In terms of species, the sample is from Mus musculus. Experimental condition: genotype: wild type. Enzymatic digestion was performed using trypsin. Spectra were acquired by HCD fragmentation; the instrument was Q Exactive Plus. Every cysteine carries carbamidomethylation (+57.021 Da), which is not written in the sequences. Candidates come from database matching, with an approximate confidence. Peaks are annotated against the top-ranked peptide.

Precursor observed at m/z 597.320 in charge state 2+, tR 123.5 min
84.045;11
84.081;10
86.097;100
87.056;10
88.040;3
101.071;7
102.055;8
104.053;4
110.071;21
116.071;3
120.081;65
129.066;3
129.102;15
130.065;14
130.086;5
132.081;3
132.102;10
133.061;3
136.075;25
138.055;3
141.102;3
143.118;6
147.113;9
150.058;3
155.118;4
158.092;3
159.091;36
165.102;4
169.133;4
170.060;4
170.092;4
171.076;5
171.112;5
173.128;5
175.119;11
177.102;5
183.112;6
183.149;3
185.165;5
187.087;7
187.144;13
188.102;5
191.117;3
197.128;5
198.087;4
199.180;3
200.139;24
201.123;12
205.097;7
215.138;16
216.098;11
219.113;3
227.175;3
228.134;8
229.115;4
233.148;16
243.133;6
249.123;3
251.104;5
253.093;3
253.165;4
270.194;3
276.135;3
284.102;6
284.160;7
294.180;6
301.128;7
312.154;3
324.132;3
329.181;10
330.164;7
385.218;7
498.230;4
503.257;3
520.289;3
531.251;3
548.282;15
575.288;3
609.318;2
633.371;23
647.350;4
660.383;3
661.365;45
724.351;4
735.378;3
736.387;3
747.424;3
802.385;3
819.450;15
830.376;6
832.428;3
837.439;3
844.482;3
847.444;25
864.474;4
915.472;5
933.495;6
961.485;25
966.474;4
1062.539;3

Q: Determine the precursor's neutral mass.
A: Mass (neutral) 1192.625 Da, computed as (m/z − 1.00728) × 2.

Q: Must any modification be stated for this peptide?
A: The answer is no.

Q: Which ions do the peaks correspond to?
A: 86.097 -> imm(L/I), 87.056 -> imm(N), 88.040 -> imm(D), 132.102 -> y1, 136.075 -> imm(Y), 159.091 -> imm(W), 215.138 -> y2-H2O, 233.148 -> y2, 253.165 -> b2-NH3, 270.194 -> b2, 329.181 -> y3-H2O, 330.164 -> y3-NH3, 385.218 -> b3, 520.289 -> a4, 531.251 -> b4-NH3, 548.282 -> b4, 633.371 -> a5, 661.365 -> b5, 819.450 -> a6, 847.444 -> b6, 933.495 -> a7, 961.485 -> b7, 1062.539 -> b8

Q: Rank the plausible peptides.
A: LRDYIWNTL
Probability: 0.99

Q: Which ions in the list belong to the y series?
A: y1 and y2.

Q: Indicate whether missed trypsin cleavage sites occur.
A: Yes, 1; the enzyme did not cut after R2.